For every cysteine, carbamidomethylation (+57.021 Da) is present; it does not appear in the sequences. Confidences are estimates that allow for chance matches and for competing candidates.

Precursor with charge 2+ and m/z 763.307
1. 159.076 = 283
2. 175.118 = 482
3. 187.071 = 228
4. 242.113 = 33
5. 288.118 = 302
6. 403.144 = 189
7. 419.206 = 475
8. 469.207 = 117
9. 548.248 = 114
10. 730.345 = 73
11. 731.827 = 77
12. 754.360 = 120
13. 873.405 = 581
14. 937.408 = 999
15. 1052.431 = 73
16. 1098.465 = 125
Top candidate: DATGEDPYEEPM(ox)R
Confidence: 99%
Mods: oxidation on M12; Chemical formula: C62H92N16O27S; Monoisotopic mass: 1524.6039 Da; Intensity explained: 90%; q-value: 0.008
Labelled peaks: y1 (175.118) | y3 (419.206) | y4 (548.248) | y7 (937.408) | y7 2+ (469.207) | y8 (1052.431) | b2 (187.071) | b3 (288.118) | y7-CH4SO (873.405) | a2 (159.076) | int TGED (403.144)

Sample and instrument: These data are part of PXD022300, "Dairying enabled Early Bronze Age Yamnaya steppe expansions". The sample: organism: Homo sapiens; material: dental calculus (ancient). The digestion used trypsin. Instrument = Q Exactive HF.